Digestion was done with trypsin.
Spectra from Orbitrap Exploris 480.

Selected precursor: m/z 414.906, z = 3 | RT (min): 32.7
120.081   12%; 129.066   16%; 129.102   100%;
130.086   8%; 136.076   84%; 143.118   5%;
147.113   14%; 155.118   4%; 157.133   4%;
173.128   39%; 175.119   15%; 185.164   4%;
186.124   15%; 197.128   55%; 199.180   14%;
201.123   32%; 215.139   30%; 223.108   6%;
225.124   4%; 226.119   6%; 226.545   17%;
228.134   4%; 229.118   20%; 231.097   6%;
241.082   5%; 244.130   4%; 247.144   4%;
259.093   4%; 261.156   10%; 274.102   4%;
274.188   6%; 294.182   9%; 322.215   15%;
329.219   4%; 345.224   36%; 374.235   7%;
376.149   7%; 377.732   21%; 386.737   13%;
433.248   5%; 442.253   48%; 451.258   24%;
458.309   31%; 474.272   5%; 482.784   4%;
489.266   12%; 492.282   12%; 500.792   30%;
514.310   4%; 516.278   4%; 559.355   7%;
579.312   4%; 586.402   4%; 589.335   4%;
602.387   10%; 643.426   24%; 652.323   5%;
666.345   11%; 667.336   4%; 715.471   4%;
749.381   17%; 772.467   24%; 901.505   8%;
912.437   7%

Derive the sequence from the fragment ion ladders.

For the precursor at m/z 414.906 in charge state 3+, the neutral mass is 1241.696 Da.

y ladder as read from the C-terminus, with water plus a proton (19.018) as the base:
y1 175.119: +156.101 = R
y2 274.188: +99.069 = V
y3 345.224: +71.036 = A
y4 458.309: +113.085 = L/I
y5 586.402: +128.093 = K
y6 643.426: +57.024 = G
y7 772.467: +129.041 = E
y8 901.505: +129.038 = E
Taking the last y ion from MH+ leaves 341.20 = a stretch of undetermined residues

Combined: [341.20]EEGKLAVR. These steps give only the mass of each gap. I and L are not distinguished.

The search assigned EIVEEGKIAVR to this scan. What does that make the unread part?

341.20: EIV, 341.195 by calculation
Calculated mass 1241.698 Da; observed 1241.696 Da.

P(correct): 0.99
Assignments:
175.119  y1+
215.139  a2+
225.124  b2-H2O+
274.188  y2+
322.215  y6++
345.224  y3+
377.732  y7-H2O++
386.737  y7++
442.253  y8-H2O++
451.258  y8++
458.309  y4+
492.282  y9-NH3++
500.792  y9++
586.402  y5+
643.426  y6+
772.467  y7+
901.505  y8+